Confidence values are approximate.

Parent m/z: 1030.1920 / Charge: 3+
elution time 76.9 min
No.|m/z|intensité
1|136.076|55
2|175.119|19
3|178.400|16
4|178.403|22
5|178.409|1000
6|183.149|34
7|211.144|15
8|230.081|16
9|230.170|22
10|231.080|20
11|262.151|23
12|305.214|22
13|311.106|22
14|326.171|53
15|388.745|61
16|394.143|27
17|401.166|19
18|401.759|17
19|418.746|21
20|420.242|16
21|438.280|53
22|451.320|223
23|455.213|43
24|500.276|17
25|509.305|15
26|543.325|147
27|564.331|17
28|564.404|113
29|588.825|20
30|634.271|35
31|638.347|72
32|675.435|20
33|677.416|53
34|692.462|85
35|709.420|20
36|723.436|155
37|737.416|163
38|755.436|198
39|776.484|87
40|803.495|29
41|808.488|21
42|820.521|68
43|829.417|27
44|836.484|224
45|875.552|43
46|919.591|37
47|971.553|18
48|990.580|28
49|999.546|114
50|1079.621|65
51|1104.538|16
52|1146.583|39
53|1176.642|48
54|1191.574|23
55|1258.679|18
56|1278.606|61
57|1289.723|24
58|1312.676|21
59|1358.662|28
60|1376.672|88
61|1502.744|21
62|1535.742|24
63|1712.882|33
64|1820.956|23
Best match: [TMTpro]-STALVVDGELYTGTVSSFQGNDPAISR
Certainty: 0.90
Next best: none in contention
Modified residues: a TMTpro tag on the N-terminus
Formula: C128[13C]7H215N33[15N]2O47
Protein: Semaphorin-4B (SEMA4B, Q9NPR2)
Precursor neutral mass: 3087.554 Da
Stretches of unproven order: S1-A3, G8-E9, Y11-T12, G13-V15, F18-Q19, G20-D22, P23-I25
Labelled peaks:
y1: 175.12
y2: 262.15
y5: 543.33
y8: 829.42
y10: 1104.54
y11: 1191.57
y12: 1278.61
y15: 1535.74
b3: 564.33
b4: 677.42
b5: 776.48
b6: 875.55
b7: 990.58
b9: 1176.64
b10: 1289.72
immonium Y: 136.08
intact tag: 305.21

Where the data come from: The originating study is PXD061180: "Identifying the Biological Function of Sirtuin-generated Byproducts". The biological material was derived from Homo sapiens. The sample: strain: HCT116; material: cell lysate; extract: soluble fraction after 48-58 °C heat gradient; multiplexed treatments: water control, O-acetyl-ADP-ribose, ADP-ribose, nicotinamide, NAD, AMP (1 mM each). The proteins had been digested by trypsin. Instrument: Orbitrap Fusion Lumos, HCD.